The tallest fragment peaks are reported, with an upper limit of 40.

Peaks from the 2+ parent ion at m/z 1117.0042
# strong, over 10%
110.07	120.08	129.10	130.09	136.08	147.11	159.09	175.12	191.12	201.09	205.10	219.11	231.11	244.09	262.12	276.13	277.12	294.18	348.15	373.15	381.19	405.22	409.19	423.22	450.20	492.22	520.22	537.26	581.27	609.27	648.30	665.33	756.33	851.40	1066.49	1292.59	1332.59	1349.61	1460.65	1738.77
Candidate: FAEFGGFQGPESQWQNEFK (high)
Modified residues: none
Error: +1.2 ppm
From protein: EF-hand domain-containing protein (PCOR1329_LOCUS39136, A0ABN9THK6)
Precursor neutral mass: 2231.994 Da
Residues the ladder does not order: F1-A2, P10-E11, S12-Q13
Ions assigned:
y1 147.11
y2 294.18
y3 423.22
y4 537.26
y5 665.33
y6 851.40
y8 1066.49
y10 1292.59
y11 1349.61
y15 1738.77
b2 219.11
b3 348.15
b6 609.27
b7 756.33
y1-H2O 129.10
y1-NH3 130.09
y5-NH3 648.30
y11-NH3 1332.59
y12-NH3 1460.65
a2 191.12
a6 581.27
int. AE 201.09
int. FG 205.10
int. NE 244.09
int. FGG 262.12
int. FQ 276.13
int. EF 277.12
int. FGGF 409.19
F immonium 120.08
W immonium 159.09

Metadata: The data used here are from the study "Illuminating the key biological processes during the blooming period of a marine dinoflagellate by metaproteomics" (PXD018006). Organism of origin: Prorocentrum donghaiense. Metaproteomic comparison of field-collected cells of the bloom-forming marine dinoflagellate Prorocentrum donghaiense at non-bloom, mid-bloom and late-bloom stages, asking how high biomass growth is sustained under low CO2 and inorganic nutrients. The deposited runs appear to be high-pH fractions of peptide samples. Experimental condition: material: cells (field phytoplankton); setting: coastal sea, dinoflagellate bloom area; extract: tryptic peptides, high-pH reversed-phase fraction. Digestion protease: trypsin. Instrument: Q Exactive HF, HCD.